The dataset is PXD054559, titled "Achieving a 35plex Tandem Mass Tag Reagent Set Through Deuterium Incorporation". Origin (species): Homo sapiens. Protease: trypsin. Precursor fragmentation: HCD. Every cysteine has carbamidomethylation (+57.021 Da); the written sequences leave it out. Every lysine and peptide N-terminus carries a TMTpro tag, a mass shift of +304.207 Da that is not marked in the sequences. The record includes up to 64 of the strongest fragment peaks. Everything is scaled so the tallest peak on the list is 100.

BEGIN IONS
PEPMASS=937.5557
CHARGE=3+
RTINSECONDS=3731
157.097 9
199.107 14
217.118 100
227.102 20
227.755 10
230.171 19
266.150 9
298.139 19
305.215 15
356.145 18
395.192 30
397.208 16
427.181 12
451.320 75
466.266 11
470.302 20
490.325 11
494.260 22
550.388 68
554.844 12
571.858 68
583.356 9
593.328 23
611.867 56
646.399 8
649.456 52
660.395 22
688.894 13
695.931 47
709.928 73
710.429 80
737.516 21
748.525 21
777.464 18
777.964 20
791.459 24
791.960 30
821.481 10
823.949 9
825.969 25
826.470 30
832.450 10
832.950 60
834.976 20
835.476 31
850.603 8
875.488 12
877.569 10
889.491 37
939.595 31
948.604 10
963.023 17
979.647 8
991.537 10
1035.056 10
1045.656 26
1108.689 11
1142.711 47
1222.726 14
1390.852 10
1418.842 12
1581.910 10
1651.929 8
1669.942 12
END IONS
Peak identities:
* 266.150 = internal-PPA
* 298.139 = internal-PAE
* 305.215 = cleaved tag
* 395.192 = internal-PPAE
* 397.208 = internal-PAEV
* 451.320 = y1
* 490.325 = b3++
* 494.260 = internal-PPAEV
* 550.388 = y2
* 554.844 = b4++
* 571.858 = y8++
* 583.356 = b5++
* 593.328 = internal-PPAEVV
* 611.867 = b6++
* 649.456 = y3
* 660.395 = b7++
* 709.928 = b8++
* 710.429 = b8++ M+1
* 737.516 = b1
* 748.525 = y4
* 791.459 = b9++
* 791.960 = b9++ M+1
* 825.969 = b10-H2O++
* 826.470 = b10-NH3++
* 834.976 = b10++
* 835.476 = b10++ M+1
* 850.603 = b2
* 877.569 = y5
* 948.604 = y6
* 979.647 = b3
* 1045.656 = y7
* 1108.689 = b4
* 1142.711 = y8
* 1222.726 = b6
* 1390.852 = a8
* 1418.842 = b8
* 1581.910 = b9
* 1651.929 = b10-NH3
ID: KLEEGGPVYSPPAEVVVK (high)
Chemical formula: C111[13C]21H215N23[15N]6O36
Cleavages seen: 17 of 17
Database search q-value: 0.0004
Protein: Mitochondrial proton/calcium exchanger protein (LETM1, O95202)
Residues: 133-150
Observed mass: 2809.645 Da
Residues the ladder does not order: none